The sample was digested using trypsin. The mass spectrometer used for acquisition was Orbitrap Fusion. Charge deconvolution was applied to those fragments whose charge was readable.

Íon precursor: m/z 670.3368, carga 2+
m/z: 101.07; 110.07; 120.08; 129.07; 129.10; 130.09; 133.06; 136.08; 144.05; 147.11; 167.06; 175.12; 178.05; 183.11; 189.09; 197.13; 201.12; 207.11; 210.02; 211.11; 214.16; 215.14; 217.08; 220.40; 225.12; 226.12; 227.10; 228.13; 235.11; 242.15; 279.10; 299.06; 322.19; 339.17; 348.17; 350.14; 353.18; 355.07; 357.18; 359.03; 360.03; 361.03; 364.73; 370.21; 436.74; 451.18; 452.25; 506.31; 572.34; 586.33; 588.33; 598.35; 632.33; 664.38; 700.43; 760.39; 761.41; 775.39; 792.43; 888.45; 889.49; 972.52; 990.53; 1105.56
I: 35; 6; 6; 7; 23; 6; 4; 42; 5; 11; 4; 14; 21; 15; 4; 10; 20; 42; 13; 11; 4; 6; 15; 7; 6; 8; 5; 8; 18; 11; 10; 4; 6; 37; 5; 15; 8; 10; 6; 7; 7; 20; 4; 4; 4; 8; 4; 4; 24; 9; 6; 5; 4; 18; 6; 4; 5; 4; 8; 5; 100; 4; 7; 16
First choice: AYDTPQGTAIFR
Confidence in the match: 99%
Lower-ranked matches: n/a
PTMs: none | Molecular formula: C60H90N16O19 | Precursor error: +1.7 ppm | Bond coverage: 8 of 11 | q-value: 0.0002 | Precursor neutral mass: 1338.659 Da | Order not shown by the fragments: A1-Y2, G7-T8, A9-I10
Fragment ions:
889.49: y8
136.08: Imm-Y
207.11: a2
101.07: Imm-Q
235.11: b2
664.38: y6
1105.56: y10
217.08: internal DT
350.14: b3
175.12: y1
279.10: internal YD
451.18: b4
226.12: internal PQ
792.43: y7
990.53: y9
120.08: Imm-F
322.19: y2
189.09: internal DT-CO
506.31: y4
972.52: y9-H2O